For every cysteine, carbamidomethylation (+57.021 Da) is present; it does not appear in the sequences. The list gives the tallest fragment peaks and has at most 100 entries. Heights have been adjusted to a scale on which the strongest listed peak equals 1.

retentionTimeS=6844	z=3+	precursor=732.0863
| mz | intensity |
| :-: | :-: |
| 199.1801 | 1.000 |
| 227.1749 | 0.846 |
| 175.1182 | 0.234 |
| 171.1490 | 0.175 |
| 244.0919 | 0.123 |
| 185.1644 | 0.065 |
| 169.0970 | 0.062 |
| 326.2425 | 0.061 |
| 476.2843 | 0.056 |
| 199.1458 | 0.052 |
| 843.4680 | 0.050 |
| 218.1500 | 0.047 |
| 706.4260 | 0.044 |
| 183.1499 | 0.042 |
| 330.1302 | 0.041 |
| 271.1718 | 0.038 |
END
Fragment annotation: {"y1 +R": 175.1182, "y4 +TSL": 476.2843, "b2 +IL": 227.1749, "b3 +V": 326.2425, "y2-NH3": 271.1718, "a2": 199.1801, "int. VV-CO": 171.1490, "int. VV": 199.1458, "int. VDD": 330.1302}
Likeliest peptide: ILVVDDEPNIRDLLITSLR (uncertain)
Measured neutral mass: 2193.237 Da

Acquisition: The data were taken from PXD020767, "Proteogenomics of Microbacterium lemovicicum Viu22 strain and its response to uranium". Source organism: Microbacterium sp. LEw-1055. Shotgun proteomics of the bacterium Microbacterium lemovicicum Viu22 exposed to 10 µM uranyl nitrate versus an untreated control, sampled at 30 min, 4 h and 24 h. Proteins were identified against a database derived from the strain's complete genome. Experimental condition: strain: Viu22. Digested with trypsin. Instrument | Q Exactive HF.